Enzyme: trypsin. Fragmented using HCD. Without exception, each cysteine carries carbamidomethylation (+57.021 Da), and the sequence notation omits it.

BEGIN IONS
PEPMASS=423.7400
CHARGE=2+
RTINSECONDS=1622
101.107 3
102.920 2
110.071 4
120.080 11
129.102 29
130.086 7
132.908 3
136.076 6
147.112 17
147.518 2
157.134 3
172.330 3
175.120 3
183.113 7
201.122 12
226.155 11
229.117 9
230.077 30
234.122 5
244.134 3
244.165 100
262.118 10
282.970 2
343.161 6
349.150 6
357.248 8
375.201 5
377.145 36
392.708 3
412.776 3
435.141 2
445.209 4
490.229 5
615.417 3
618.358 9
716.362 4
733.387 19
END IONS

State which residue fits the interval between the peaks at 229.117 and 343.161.
Gap 114.044: asparagine (N), residue mass 114.043.

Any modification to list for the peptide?
None.

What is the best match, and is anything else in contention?
IDNFIPK [99%]

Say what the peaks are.
101.107 -> imm(K), 120.080 -> imm(F), 129.102 -> y1-H2O, 130.086 -> y1-NH3, 147.112 -> y1, 201.122 -> a2, 226.155 -> y2-H2O, 229.117 -> b2, 230.077 -> int(DN), 234.122 -> int(NF-CO), 244.165 -> y2, 262.118 -> int(NF), 343.161 -> b3, 357.248 -> y3, 375.201 -> int(NFI), 377.145 -> int(DNF), 490.229 -> b4, 618.358 -> y5, 716.362 -> y6-NH3, 733.387 -> y6

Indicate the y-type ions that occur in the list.
y1, y2, y3, y5 and y6.

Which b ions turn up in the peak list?
b2, b3 and b4.